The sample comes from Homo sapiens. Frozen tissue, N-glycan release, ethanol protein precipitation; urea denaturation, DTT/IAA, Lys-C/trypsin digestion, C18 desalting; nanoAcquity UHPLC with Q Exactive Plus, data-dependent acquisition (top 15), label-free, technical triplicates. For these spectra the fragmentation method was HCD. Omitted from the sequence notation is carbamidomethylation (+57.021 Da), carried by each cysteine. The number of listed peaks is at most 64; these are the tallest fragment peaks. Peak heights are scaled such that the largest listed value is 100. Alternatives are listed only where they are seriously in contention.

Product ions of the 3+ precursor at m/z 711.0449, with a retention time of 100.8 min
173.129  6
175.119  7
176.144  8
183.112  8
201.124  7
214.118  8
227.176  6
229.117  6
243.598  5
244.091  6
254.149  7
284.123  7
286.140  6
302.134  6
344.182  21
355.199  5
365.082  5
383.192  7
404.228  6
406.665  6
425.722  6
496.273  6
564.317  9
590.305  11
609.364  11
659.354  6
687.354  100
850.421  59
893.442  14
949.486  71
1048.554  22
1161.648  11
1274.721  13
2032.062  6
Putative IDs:
#1 DAGGETLGRLLVVYPWTQR	0.99
Modified residues: none
Calculated monoisotopic mass: 2130.1222 Da
Mass error: -4.4 ppm
Cleavages seen: 10 of 18
Neutral mass: 2130.113 Da
Stretches of unproven order: D1-G3, G4-R9, T17-Q18
Marked peaks: 175.119 (y1), 227.176 (int(LL)), 244.091 (b3), 344.182 (y5 2+), 404.228 (y3), 425.722 (y6 2+), 590.305 (y4), 687.354 (y5), 850.421 (y6), 949.486 (y7), 1048.554 (y8), 1161.648 (y9), 1274.721 (y10)